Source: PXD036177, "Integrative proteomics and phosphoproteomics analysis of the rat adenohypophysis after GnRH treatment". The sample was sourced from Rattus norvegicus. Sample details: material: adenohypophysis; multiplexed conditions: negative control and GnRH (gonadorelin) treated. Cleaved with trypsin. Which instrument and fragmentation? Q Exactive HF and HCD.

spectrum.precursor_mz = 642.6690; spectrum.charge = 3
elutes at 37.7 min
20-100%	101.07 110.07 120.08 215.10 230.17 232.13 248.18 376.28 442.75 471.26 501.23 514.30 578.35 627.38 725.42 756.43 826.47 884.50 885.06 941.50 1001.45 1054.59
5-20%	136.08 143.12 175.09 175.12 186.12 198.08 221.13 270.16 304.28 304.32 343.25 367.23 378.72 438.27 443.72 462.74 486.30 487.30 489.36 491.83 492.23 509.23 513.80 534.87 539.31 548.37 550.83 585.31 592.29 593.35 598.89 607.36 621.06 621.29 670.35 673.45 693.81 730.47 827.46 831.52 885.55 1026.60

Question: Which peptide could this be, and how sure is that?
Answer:
#1 (tmt)-AHTMTDDVTFW(ox)K(tmt) - probable, 90%

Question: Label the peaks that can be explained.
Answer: 376.28 y1+ +K(tmt), 578.35 y2+ +W(ox), 725.42 y3+ +F, 826.47 y4+ +T, 438.27 b2+ +(tmt)-AH, 539.31 b3+ +T, 270.16 b3++, 670.35 b4+ +M, 443.72 b6++ +TD, 1001.45 b7+ +D, 501.23 b7++, 492.23 b7-H2O++, 592.29 b9-H2O++, 110.07 immonium H, 120.08 immonium F, 230.17 whole tag

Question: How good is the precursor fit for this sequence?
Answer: The calculated m/z equals 642.6659; accordingly, the error equals +4.8 ppm.

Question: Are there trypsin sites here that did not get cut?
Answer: Missed sites: 0.